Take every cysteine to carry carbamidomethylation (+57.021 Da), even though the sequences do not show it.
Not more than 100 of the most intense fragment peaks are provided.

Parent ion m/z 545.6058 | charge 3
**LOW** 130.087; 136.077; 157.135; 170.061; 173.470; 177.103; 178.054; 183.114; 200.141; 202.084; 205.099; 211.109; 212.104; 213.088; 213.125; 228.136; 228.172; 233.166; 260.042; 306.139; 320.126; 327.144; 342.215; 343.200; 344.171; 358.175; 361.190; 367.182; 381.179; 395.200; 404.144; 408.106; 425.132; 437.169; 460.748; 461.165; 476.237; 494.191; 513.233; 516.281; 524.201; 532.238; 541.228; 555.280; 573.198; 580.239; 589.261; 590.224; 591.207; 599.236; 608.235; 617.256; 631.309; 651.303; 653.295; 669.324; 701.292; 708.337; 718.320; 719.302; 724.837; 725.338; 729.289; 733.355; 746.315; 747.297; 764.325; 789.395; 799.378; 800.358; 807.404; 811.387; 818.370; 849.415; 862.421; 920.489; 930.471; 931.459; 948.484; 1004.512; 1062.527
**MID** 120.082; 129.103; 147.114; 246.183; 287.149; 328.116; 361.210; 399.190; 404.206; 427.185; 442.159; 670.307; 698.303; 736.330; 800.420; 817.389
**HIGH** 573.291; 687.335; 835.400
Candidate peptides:
1. VKNSSDGFINPDDVK (confidence 99%)
PTMs: none; Elemental formula: C70H111N19O26; Explained intensity: 71%; Cleavages seen: 11 of 14; Order not shown by the fragments: V1-K2, G7-F8
Annotated peaks: y1 +K = 147.114, y2 +V = 246.183, y3 +D = 361.210, y4 +D = 476.237, y5 +P = 573.291, y5++ = 287.149, y6 +N = 687.335, y6++ = 344.171, y7 +I = 800.420, y9 +GF = 1004.512, b2 +VK = 228.172, b3 +N = 342.215, b5 +SS = 516.281, b6 +D = 631.309, b8 +GF = 835.400, b9 +I = 948.484, b10 +N = 1062.527, y1-H2O = 129.103, y1-NH3 = 130.087, y3-H2O = 343.200, y5-H2O = 555.280, y6-H2O = 669.324, b8-H2O = 817.389, b8-NH3 = 818.370, b9-H2O = 930.471, b9-NH3 = 931.459, a8 = 807.404, a9 = 920.489, internal-GF-CO = 177.103, internal-IN-CO = 200.141, internal-NS = 202.084, internal-GF = 205.099, internal-NP = 212.104, internal-PD = 213.088, internal-IN = 228.136, internal-DGF = 320.126, internal-PDD = 328.116, internal-NSSD = 404.144, internal-PDDV = 427.185, internal-NPDD = 442.159, imm F = 120.082

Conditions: The material is from Candidatus Kuenenia stuttgartensis. Recorded for this sample: run type: fraction series; strain: CSTR1; material: cell extract; extract: size exclusion fraction F17 (0.5 mL); fraction: F17. The proteins were cleaved with trypsin. The instrument was Orbitrap Fusion, and the fragmentation method was HCD.